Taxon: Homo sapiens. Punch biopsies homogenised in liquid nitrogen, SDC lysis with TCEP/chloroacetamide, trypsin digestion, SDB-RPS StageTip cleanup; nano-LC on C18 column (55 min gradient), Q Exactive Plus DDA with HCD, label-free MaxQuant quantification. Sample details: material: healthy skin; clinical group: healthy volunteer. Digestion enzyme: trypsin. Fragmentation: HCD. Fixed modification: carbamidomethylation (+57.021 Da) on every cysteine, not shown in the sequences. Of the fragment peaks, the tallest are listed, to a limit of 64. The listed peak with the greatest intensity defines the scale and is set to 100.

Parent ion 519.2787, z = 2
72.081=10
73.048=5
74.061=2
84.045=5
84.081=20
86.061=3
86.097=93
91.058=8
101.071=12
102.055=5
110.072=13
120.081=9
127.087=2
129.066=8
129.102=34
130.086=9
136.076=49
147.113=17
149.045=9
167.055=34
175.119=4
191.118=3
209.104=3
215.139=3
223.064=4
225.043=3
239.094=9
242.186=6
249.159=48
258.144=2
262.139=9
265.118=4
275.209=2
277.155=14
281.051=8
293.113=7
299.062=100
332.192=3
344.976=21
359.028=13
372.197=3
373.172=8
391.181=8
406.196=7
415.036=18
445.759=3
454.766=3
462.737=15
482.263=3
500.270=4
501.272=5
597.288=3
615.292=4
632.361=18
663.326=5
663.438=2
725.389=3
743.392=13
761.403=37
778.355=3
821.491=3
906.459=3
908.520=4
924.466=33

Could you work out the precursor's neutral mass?
1036.543 Da, which is the difference m/z − 1.00728 multiplied by 2.

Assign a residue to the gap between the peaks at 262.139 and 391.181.
Difference 129.042, in line with glutamate (E) (residue mass 129.043).

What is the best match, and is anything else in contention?
IYELKEDK
Certainty: firm, 99%

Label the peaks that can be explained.
y1 (147.113); y2 (262.139); y3 (391.181); y5 (632.361); y6 (761.403); y7 (924.466); y7²⁺ (462.737); b2 (277.155); b3 (406.196); y1-H2O (129.102); y1-NH3 (130.086); y3-H2O (373.172); y6-H2O (743.392); y6-H2O²⁺ (372.197); y7-H2O (906.459); b4-H2O (501.272); a2 (249.159); int LK (242.186); int KE (258.144); int YE-CO (265.118); int YE (293.113); int ELKE (500.270); immonium E-H2O (84.045); immonium K-NH3 (84.081); immonium L/I (86.097); immonium E (102.055); immonium Y (136.076)

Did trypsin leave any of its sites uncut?
1 left uncut: after K5.

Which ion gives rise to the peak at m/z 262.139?
m/z 262.139 is y2: the last 2 residues (DK), charge 1+.